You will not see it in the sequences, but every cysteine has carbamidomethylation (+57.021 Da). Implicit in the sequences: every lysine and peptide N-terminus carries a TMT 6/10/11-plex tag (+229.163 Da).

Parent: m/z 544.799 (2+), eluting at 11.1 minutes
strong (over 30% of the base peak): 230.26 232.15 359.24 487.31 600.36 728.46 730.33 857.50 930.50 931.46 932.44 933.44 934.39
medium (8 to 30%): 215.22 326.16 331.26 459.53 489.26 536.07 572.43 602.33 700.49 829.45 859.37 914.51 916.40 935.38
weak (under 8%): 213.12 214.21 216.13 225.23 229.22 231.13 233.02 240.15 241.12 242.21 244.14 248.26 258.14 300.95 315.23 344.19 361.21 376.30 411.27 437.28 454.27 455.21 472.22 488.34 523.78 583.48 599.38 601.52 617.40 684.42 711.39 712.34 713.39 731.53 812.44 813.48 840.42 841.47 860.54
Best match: EQIQEGR
How sure: very high, 99%
Modified residues: only the fixed ones; Calculated monoisotopic mass: 1087.5825 Da; Cleavages seen: 6 of 6; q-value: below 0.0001; Residues the ladder does not order: none
Peaks accounted for:
y2-NH3+: 215.22
y2+: 232.15
a1+: 331.26
y3-NH3+: 344.19
b1+: 359.24
y3+: 361.21
y4-NH3+: 472.22
b2+: 487.31
b2+ M+1: 488.34
y4+: 489.26
parent-H2O++: 536.07
a3+: 572.43
b3-NH3+: 583.48
b3+: 600.36
b3+ M+1: 601.52
y5+: 602.33
a4+: 700.49
b4-NH3+: 711.39
y6-H2O+: 712.34
y6-NH3+: 713.39
b4+: 728.46
y6+: 730.33
a5+: 829.45
b5-NH3+: 840.42
b5+: 857.50
b6+: 914.51

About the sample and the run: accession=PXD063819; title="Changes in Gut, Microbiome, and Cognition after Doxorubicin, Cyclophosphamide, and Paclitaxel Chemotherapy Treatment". Species of origin: Mus musculus. The proteins underwent trypsin digestion. Instrument of acquisition: Orbitrap Eclipse. Fragment m/z values are accurate only to about 0.5.